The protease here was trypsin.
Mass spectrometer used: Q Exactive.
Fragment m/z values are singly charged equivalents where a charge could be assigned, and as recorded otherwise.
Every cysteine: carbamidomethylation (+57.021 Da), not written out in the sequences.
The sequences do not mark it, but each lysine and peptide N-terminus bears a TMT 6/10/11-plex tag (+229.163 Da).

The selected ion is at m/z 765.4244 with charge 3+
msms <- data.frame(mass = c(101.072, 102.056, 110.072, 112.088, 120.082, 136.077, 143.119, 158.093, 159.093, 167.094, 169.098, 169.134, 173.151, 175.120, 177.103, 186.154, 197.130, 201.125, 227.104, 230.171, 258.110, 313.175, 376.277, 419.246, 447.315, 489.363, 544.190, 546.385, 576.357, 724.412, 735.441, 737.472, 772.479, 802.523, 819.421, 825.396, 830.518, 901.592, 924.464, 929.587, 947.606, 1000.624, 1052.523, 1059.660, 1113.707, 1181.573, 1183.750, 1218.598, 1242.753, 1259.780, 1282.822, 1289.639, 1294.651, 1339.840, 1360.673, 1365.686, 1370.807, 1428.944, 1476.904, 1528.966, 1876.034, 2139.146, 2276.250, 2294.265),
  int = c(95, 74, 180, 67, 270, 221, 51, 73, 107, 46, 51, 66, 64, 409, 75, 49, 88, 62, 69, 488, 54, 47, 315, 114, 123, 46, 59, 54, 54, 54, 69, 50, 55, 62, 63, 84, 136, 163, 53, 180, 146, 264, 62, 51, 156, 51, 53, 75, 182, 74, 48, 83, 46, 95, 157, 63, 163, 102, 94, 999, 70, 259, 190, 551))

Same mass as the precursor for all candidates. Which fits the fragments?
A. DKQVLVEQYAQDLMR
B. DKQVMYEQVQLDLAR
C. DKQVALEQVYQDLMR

The peptide is DKQVALEQVYQDLMR (C). For the b and y ions, the match counts are 6 for A, 4 for B and 16 for C.

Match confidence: confident
Identified fragments: 175.120: y1, 419.246: y3, 825.396: y6, 924.464: y7, 1052.523: y8, 1181.573: y9, 1294.651: y10, 1365.686: y11, 830.518: b3, 929.587: b4, 1000.624: b5, 1113.707: b6, 1242.753: b7, 1370.807: b8, 735.441: b9^2, 1876.034: b12, 158.093: y1-NH3, 802.523: a3, 901.592: a4, 2294.265: precursor, 101.072: Imm-Q, 102.056: Imm-E, 112.088: Imm-R-NH3, 136.077: Imm-Y, 230.171: intact tag